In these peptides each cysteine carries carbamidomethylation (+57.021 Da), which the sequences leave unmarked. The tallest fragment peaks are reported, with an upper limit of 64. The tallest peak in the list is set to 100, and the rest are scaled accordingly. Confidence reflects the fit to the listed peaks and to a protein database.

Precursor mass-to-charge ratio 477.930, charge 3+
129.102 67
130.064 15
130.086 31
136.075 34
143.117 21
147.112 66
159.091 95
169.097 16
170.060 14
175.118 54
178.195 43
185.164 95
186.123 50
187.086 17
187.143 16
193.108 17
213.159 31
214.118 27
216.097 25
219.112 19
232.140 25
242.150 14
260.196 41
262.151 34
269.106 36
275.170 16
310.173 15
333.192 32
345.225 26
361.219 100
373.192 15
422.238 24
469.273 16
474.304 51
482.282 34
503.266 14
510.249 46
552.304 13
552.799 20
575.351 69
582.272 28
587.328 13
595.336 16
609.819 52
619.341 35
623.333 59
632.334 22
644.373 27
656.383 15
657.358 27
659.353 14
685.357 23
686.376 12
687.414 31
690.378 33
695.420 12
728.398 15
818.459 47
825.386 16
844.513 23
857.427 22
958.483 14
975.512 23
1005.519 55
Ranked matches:
1. TNLKAEAETLVSR [0.99]
Mods: none
Elemental formula: C60H106N18O22
Measured neutral mass: 1430.768 Da
Order taken from the database: T1-N2, A5-E6
Fragment matches: 361.219 = y3; 575.351 = y5; 175.118 = y1; 474.304 = y4; 262.151 = y2; 657.358 = b6; 216.097 = b2; 975.512 = y9; 857.427 = b8; 728.398 = b7; 958.483 = b9; 552.304 = y10++; 686.376 = y6-H2O

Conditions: The sample was obtained from Homo sapiens. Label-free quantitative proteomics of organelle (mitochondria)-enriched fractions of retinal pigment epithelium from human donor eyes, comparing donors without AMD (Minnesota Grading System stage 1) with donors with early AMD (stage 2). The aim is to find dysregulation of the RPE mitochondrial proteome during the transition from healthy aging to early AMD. Sample details: material: retinal pigment epithelium, organelle-enriched fraction; clinical group: early AMD (Minnesota Grading System stage 2). Digestion: trypsin. The instrument in this experiment was Orbitrap Fusion Lumos.